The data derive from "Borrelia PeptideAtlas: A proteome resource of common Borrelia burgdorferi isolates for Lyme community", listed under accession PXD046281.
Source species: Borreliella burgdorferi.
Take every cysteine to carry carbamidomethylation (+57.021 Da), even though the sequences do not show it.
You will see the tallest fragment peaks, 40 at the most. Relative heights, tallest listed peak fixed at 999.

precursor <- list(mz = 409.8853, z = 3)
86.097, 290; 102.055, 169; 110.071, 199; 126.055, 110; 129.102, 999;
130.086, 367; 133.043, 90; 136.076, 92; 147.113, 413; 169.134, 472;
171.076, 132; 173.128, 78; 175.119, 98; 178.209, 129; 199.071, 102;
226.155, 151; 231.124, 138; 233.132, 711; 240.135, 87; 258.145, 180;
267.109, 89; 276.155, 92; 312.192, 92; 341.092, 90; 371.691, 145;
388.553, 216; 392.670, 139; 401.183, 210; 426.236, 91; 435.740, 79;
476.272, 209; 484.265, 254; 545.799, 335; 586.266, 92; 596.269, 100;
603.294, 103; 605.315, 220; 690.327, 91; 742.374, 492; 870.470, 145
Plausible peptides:
1. M(ox)IPKHESLEK [0.99]
Modified residues: oxidation on M1; Chemical formula: C53H90N14O17S; Monoisotopic mass: 1226.6329 Da; Error: +0.9 ppm; Bond coverage: 7 of 9; Neutral mass: 1226.634 Da
Interpreted peaks:
86.097, 290 (imm. L/I); 102.055, 169 (imm. E); 110.071, 199 (imm. H); 126.055, 110 (?); 129.102, 999 (y1-H2O);
130.086, 367 (y1-NH3); 133.043, 90 (?); 136.076, 92 (?); 147.113, 413 (y1); 169.134, 472 (?);
171.076, 132 (?); 173.128, 78 (?); 175.119, 98 (?); 178.209, 129 (?); 199.071, 102 (?);
226.155, 151 (int. PK); 231.124, 138 (?); 233.132, 711 (a2); 240.135, 87 (?); 258.145, 180 (y2-H2O);
267.109, 89 (int. HE); 276.155, 92 (y2); 312.192, 92 (?); 341.092, 90 (?); 371.691, 145 (y6 2+);
388.553, 216 (precursor-CH4SO 3+); 392.670, 139 (?); 401.183, 210 (?); 426.236, 91 (?); 435.740, 79 (y7 2+);
476.272, 209 (y4); 484.265, 254 (y8 2+); 545.799, 335 (?); 586.266, 92 (?); 596.269, 100 (?);
603.294, 103 (?); 605.315, 220 (y5); 690.327, 91 (?); 742.374, 492 (y6); 870.470, 145 (y7)